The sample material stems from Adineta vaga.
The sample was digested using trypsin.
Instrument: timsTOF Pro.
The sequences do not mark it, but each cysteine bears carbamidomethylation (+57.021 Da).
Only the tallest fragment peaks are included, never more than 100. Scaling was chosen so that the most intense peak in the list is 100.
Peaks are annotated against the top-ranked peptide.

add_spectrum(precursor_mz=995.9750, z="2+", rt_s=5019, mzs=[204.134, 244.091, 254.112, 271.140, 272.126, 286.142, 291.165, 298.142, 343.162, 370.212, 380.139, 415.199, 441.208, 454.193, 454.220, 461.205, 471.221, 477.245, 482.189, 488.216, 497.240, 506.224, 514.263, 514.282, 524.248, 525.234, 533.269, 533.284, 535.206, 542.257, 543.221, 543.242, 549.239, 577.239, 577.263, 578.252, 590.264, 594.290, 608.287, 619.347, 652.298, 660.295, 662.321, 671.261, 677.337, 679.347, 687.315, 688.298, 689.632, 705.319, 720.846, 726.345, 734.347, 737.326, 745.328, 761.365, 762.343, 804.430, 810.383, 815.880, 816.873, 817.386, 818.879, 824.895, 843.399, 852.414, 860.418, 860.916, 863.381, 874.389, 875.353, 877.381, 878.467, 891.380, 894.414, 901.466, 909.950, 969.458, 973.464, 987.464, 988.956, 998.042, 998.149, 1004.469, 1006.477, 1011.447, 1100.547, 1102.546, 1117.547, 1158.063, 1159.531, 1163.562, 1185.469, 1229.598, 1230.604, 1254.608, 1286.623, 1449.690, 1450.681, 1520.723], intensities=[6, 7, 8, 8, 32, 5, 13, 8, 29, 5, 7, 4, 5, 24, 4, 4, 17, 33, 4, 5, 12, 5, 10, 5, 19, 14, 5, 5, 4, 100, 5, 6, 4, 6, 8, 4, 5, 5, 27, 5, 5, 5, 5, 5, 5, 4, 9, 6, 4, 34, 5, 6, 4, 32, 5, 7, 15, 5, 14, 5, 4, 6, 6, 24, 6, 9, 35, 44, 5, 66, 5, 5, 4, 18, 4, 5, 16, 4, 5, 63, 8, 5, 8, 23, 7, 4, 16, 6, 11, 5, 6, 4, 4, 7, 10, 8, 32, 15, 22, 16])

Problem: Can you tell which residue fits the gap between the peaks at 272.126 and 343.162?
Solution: The gap amounts to 71.036; the matching residue is alanine (A) at residue mass 71.037.

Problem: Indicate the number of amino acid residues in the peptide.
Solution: The peptide is 18 residues long.

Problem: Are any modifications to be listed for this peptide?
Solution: No reportable modification.

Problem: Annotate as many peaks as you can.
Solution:
  204.134 y2
  254.112 b3-H2O
  271.140 internal AQA
  272.126 b3
  286.142 internal DVA
  291.165 y3
  343.162 b4
  370.212 internal VAQA
  454.193 b5-NH3
  471.221 b5
  477.245 y4
  514.263 a6
  524.248 b6-H2O
  525.234 b6-NH3
  542.257 b6
  608.287 y5
  687.315 b7-H2O
  688.298 b7-NH3
  705.319 b7
  734.347 a8
  737.326 y6
  745.328 b8-NH3
  762.343 b8
  815.880 y14-H2O^2+
  824.895 y14^2+
  860.418 y15^2+
  860.916 y15^2+ isotope
  874.389 y7
  891.380 b9
  894.414 b16^2+
  909.950 y16^2+
  969.458 y8-H2O
  987.464 y8
  1004.469 b10
  1100.547 y9
  1117.547 b11
  1229.598 y10
  1230.604 y10 isotope
  1254.608 b12
  1286.623 y11
  1449.690 y12
  1450.681 y12 isotope
  1520.723 y13

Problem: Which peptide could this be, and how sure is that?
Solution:
  GDVAQAYGELIHEMWSGK (0.99)

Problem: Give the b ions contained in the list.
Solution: b3, b4, b5, b6, b7, b8, b9, b10, b11, b12 and b16.